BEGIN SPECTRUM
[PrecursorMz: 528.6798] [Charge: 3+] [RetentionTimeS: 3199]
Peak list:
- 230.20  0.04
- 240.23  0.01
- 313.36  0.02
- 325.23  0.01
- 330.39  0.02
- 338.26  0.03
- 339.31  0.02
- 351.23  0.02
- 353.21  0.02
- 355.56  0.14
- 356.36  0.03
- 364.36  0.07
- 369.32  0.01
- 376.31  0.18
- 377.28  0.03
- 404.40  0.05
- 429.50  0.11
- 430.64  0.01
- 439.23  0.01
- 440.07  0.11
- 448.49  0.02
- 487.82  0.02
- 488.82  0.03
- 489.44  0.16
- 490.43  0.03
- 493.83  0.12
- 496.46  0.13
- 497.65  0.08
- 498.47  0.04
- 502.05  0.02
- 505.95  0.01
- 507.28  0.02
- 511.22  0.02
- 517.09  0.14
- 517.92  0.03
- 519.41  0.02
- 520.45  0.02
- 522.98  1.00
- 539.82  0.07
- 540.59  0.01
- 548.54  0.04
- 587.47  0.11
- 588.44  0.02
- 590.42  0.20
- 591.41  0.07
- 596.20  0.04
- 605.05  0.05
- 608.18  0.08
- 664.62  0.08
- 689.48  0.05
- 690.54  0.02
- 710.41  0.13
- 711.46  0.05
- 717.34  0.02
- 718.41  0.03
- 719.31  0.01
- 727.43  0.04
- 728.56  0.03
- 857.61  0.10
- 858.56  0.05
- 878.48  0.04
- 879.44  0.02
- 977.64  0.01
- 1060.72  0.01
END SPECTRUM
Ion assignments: y1 at 376.31, y2 at 489.44, y3 at 590.42, y4 at 689.48, y6 at 857.61, y6^2 at 429.50, y7^2 at 608.18, y8^2 at 664.62, b4 at 727.43, b4^2 at 364.36, b6^2 at 448.49, b8^2 at 548.54, b9^2 at 605.05, b4-NH3 at 710.41, precursor-H2O^3 at 522.98, y1 M+1 at 377.28, y2 M+1 at 490.43, y3 M+1 at 591.41, y4 M+1 at 690.54, b4-NH3 M+1 at 711.46, y6 M+1 at 858.56
Proposed peptide: QQIK(+229.16)PAVTIK(+229.16) (99%)
PTMs: a TMT 6/10/11-plex tag on K4 and a TMT 6/10/11-plex tag on K10; Theoretical neutral mass: 1583.0176 Da; Error: -0.0 ppm; Explained intensity: 60%; Bonds covered: 7 of 9; Protein match: COMM domain-containing protein 2 (COMMD2, Q86X83); Neutral mass: 1583.018 Da

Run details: The specimen is from Homo sapiens. The sample: material: GFP-trap pulldown from cultured cells; treatment: GFP-trap pull-down; method: TMT 10plex, high-pH fractionated, SPS-MS3, Proteome Discoverer result file. Proteolysis: trypsin. Fragmentation method: CID. Fragment m/z values are accurate only to about 0.5.